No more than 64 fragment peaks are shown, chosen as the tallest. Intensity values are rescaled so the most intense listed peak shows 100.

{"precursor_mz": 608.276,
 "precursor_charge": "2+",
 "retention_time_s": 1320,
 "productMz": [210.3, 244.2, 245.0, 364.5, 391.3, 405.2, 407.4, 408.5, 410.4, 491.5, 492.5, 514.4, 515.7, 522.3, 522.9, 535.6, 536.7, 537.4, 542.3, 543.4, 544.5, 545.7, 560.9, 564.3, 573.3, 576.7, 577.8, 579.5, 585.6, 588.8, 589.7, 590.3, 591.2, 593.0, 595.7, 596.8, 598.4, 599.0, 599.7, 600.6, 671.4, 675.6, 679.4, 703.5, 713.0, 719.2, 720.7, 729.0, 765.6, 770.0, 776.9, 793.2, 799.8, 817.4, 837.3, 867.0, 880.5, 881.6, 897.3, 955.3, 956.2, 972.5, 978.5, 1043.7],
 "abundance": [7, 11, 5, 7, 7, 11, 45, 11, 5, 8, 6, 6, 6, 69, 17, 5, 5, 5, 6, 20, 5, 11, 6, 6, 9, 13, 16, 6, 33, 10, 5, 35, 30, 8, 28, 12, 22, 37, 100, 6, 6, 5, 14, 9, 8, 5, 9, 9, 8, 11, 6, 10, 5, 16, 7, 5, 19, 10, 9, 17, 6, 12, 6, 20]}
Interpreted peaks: y2 244.2 | y3 391.3 | b4-H2O 405.2 | y8++ 522.3 | b5 537.4 | precursor-H2O++ 599.7 | y5 679.4 | y7 880.5 | y7 iso1 881.6 | b8 972.5
Putative peptide: ATYSNNC[+71.0371]FPK (favoured)

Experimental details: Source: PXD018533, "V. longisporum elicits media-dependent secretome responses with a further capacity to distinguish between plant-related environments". The sample under study is from Verticillium longisporum. Sample conditions: strain: Vl43; material: culture supernatant (exoproteome); medium: simulated xylem medium; time: 4 days in test medium after 4 days pre-culture. The proteins had been digested by trypsin. Instrument = LTQ Orbitrap Velos; fragmentation = CID. Fragment m/z values are accurate only to about 0.5.